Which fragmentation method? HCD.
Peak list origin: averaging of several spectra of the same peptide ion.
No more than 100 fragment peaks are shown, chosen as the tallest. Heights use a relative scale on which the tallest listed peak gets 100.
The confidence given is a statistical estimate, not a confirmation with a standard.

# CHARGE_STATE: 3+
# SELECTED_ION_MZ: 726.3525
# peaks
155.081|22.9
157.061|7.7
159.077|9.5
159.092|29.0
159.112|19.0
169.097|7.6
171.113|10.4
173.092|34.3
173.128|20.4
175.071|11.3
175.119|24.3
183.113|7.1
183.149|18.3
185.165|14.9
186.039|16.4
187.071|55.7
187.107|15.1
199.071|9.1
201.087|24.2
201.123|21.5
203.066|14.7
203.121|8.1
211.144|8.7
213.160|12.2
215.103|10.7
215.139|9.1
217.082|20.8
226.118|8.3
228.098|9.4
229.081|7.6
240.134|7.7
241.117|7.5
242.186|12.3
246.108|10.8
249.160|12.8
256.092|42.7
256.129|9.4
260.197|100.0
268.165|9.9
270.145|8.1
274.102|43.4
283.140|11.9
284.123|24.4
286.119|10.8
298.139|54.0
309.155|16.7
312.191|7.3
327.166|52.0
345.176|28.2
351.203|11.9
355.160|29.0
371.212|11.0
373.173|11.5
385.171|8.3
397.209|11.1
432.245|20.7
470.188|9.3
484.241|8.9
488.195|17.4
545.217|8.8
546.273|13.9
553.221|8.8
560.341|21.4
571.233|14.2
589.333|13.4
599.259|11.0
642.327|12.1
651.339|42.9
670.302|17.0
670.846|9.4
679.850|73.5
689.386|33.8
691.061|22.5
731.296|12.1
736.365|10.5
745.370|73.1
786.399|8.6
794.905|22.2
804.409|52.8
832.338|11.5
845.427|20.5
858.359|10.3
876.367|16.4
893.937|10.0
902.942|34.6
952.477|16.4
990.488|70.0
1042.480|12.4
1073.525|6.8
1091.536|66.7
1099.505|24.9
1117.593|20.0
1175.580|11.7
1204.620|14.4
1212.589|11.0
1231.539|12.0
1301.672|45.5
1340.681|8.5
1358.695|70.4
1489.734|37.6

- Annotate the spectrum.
  y2 +LK = 260.197, y4 +GD = 432.245, y5 +K = 560.341, y6 +E = 689.386, y7 +D = 804.409, y8 +W = 990.488, y9 +T = 1091.536, y9++ = 546.273, y10 +L = 1204.620, y11 +P = 1301.672, y11++ = 651.339, y12 +G = 1358.695, y12++ = 679.850, y13 +M = 1489.734, y13++ = 745.370, y14++ +V = 794.905, y15++ +T = 845.427, y16++ +D = 902.942, y17++ +V = 952.477, b2 +AN[+0.9840] = 187.071, b3 +S = 274.102, b4 +V = 373.173, b5 +D = 488.195, y2-H2O = 242.186, y7-H2O = 786.399, y9-H2O = 1073.525, y12-H2O = 1340.681, y12-H2O++ = 670.846, y13-H2O++ = 736.365, y16-H2O++ = 893.937, b3-H2O = 256.092, b4-H2O = 355.160, b5-H2O = 470.188, b6-H2O = 571.233, b7-H2O = 670.302, b9-H2O = 858.359, a2 = 159.077, a3 = 246.108, a4 = 345.176, GP internal = 155.081, SV-CO internal = 159.112, SV-H2O internal = 169.097, TV-CO internal = 173.128, N[+0.9840]S-CO internal = 175.071, TV-H2O internal = 183.113, PL-CO internal = 183.149, SV internal = 187.107, DT-H2O internal = 199.071, TV internal = 201.123, N[+0.9840]S internal = 203.066, PL internal = 211.144, VD internal = 215.103, LT internal = 215.139, DT internal = 217.082, GPL internal = 268.165, MGP internal = 286.119, PLT internal = 312.191, immonium W = 159.092

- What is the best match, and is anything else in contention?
  AN[+0.9840]SVDTVMGPLTWDEKGDLK, confident, 99%

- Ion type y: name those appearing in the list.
  y2, y4, y5, y6, y7, y8, y9, y10, y11, y12, y13, y14, y15, y16 and y17.

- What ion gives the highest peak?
  What appears at m/z 260.197 is y2, namely the last 2 residues (LK), charge 1+.

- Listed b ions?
  b2, b3, b4 and b5.

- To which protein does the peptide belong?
  Leu/Ile/Val-binding protein (livJ, P0AD96), residues 329 to 348.